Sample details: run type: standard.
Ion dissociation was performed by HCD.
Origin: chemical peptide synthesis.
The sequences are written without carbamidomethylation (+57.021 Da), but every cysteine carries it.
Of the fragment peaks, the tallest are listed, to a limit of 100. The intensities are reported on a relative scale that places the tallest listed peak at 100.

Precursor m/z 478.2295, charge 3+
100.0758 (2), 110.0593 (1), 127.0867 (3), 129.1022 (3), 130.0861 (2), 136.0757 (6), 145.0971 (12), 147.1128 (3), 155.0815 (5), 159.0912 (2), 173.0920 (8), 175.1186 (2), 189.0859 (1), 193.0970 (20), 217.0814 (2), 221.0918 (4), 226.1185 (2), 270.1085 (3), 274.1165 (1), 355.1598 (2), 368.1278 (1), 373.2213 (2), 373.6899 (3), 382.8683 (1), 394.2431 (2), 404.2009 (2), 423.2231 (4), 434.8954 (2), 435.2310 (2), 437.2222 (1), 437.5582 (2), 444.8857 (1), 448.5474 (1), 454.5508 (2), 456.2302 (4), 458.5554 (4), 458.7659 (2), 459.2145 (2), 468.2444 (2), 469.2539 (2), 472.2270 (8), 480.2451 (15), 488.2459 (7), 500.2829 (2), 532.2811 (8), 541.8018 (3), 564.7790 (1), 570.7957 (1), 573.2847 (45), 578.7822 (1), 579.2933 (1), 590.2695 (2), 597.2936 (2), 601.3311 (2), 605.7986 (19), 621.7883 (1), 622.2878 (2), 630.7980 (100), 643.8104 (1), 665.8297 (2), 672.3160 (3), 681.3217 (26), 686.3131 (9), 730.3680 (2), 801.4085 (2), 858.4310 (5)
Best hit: ATDWNVRGCPTR, confident
PTMs: only the fixed ones
Chemical formula: C59H93N21O19S
Precursor mass error: -0.7 ppm
Matched intensity: 63%
Bonds covered: 9 of 11
Observed mass: 1431.667 Da
Order not shown by the fragments: G8-C9, P10-T11
Peaks accounted for: 145.0971 a2, 155.0815 b2-H2O, 159.0912 Imm-W, 173.0920 b2, 175.1186 y1, 189.0859 int(TD-CO), 217.0814 int(TD), 270.1085 b3-H2O, 373.2213 y3, 373.6899 y6^2+, 423.2231 y7^2+, 454.5508 y11^3+, 472.2270 precursor-H2O^3+, 480.2451 y8^2+, 573.2847 y9^2+, 590.2695 y5, 621.7883 y10-H2O^2+, 622.2878 y10-NH3^2+, 630.7980 y10^2+, 672.3160 y11-H2O^2+, 681.3217 y11^2+